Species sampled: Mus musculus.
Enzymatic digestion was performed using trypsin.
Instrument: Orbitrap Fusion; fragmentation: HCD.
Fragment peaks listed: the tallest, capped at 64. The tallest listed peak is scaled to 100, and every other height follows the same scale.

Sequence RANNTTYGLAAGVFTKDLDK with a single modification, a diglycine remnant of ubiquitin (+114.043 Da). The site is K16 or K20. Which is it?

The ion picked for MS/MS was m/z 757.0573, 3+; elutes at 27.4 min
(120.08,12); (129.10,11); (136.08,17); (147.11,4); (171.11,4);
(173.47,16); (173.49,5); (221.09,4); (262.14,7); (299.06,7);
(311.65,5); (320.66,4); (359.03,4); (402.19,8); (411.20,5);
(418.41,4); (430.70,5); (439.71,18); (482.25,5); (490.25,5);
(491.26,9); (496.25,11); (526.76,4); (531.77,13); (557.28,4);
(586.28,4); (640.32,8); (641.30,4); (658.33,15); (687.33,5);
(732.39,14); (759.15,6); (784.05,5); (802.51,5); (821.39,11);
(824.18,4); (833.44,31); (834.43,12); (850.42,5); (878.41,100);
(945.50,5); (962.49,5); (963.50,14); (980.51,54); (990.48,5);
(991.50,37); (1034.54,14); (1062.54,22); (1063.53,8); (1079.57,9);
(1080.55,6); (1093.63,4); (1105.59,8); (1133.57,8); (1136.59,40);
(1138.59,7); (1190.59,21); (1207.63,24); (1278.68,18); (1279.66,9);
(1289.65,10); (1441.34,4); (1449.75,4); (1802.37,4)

The peptide is RANNTTYGLAAGVFTK(gg)DLDK; the site is K16. y1 at 147.11, y2 at 262.14 and y4 at 490.25 can be explained by K16 but not by K20.

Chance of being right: 99%
Explained peaks: 147.11 [y1] | 262.14 [y2] | 490.25 [y4] | 732.39 [y5] | 833.44 [y6] | 980.51 [y7] | 1079.57 [y8] | 1136.59 [y9] | 1207.63 [y10] | 1278.68 [y11] | 557.28 [b5] | 658.33 [b6] | 821.39 [b7] | 411.20 [b7^2+] | 878.41 [b8] | 439.71 [b8^2+] | 991.50 [b9] | 496.25 [b9^2+] | 1062.54 [b10] | 531.77 [b10^2+] | 1133.57 [b11] | 1190.59 [b12] | 1289.65 [b13] | 129.10 [y1-H2O] | 962.49 [y7-H2O] | 482.25 [y7-NH3^2+] | 640.32 [b6-H2O] | 641.30 [b6-NH3] | 320.66 [b6-H2O^2+] | 402.19 [b7-H2O^2+] | 430.70 [b8-H2O^2+] | 963.50 [a9] | 1034.54 [a10] | 171.11 [int(GL)] | 221.09 [int(YG)] | 491.26 [int(FTK(gg))] | 586.28 [int(K(gg)DLD)] | 120.08 [imm F] | 136.08 [imm Y]